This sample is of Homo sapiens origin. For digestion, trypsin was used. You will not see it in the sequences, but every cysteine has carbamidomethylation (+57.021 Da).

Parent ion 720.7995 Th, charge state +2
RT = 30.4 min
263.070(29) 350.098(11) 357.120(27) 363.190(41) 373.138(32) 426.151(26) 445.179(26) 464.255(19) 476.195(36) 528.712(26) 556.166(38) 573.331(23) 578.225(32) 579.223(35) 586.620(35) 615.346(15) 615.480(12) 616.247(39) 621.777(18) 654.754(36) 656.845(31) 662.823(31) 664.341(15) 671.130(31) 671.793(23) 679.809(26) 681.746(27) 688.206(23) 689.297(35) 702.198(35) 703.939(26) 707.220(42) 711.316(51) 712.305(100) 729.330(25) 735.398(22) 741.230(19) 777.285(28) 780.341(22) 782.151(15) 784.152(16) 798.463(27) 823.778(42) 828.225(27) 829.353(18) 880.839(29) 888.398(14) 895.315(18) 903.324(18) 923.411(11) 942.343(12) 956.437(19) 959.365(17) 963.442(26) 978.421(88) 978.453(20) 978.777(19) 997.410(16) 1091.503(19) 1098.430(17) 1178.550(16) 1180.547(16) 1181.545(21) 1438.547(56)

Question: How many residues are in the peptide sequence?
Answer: It has 12 residues.

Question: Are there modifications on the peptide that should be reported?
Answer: Yes; oxidation on M2 and phosphorylation on Y5.

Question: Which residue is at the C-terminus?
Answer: That is lysine (K).

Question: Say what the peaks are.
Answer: y3 +SEK = 363.190, y6 +SLT = 664.341, y7 +A = 735.398, y8 +Y(ph) = 978.421, y9 +L = 1091.503, y10 +S = 1178.550, b2 +DM(ox) = 263.070, b3 +S = 350.098, b4-H2O = 445.179, b5-H2O = 688.206, b8-H2O = 959.365

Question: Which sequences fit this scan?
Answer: DM(ox)SLY(ph)ASLTSEK (prob. 0.99)

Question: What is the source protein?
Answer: Microtubule-associated protein 1B (MAP1B, P46821), residues 1758 to 1769.

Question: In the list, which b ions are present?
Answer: b2 and b3.

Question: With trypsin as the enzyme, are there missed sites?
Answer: No site was missed.